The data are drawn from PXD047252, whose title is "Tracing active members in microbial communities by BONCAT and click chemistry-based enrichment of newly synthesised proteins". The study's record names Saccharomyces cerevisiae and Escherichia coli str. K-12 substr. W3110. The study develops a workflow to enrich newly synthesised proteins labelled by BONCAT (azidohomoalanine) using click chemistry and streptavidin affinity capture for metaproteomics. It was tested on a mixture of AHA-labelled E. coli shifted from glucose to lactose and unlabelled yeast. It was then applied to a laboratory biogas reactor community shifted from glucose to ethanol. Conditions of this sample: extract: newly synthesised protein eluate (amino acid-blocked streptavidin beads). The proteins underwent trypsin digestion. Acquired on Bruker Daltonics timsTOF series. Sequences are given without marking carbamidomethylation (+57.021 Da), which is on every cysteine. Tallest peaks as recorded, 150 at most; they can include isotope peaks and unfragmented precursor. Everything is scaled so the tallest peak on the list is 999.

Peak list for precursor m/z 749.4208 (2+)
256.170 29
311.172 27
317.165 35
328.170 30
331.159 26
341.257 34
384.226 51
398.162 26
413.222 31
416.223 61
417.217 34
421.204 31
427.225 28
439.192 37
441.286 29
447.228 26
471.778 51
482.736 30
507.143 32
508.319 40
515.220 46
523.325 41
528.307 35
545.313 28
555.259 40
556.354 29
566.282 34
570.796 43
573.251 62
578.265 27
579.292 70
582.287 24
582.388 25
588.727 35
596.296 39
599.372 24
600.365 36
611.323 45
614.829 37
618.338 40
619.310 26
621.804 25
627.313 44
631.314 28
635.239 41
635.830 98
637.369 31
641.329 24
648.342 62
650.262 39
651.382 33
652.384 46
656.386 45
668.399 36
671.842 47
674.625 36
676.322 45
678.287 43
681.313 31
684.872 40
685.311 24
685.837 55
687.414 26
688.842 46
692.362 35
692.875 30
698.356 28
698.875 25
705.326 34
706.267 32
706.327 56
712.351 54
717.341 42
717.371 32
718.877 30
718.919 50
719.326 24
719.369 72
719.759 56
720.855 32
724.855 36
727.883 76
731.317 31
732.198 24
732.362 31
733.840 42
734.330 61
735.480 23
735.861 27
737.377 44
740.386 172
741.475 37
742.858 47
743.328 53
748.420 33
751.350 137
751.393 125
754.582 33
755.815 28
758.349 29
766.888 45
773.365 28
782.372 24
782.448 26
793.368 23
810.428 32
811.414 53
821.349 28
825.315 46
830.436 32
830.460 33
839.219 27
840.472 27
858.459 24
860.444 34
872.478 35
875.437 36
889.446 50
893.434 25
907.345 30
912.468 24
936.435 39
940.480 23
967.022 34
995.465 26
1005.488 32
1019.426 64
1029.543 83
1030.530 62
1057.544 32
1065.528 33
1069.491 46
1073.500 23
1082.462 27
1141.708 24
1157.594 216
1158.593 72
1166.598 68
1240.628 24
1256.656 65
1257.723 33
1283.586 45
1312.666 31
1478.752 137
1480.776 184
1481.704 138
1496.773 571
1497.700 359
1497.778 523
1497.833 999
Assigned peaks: 717.341 -> y6; 830.436 -> y7 +I; 1029.543 -> y9 +AQ; 1157.594 -> y10 +Q; 579.292 -> y10^2; 1256.656 -> y11 +V; 692.875 -> y12^2 +K; 341.257 -> b3 +LKV; 668.399 -> b6 +QAQ; 940.480 -> y8-H2O; 570.796 -> y10-NH3^2; 523.325 -> b5-NH3; 651.382 -> b6-NH3; 1497.833 -> parent; 1158.593 -> y10+i
Best match: LKVQAQIQGDEIR (90%)
Modifications: none
Elemental formula: C64H112N20O21
Theoretical neutral mass: 1496.8311 Da
Precursor error: -2.7 ppm
Intensity explained: 21%
Bonds covered: 6 of 12
Protein's organism: Escherichia coli
Order taken from the database: A5-Q6, Q8-R13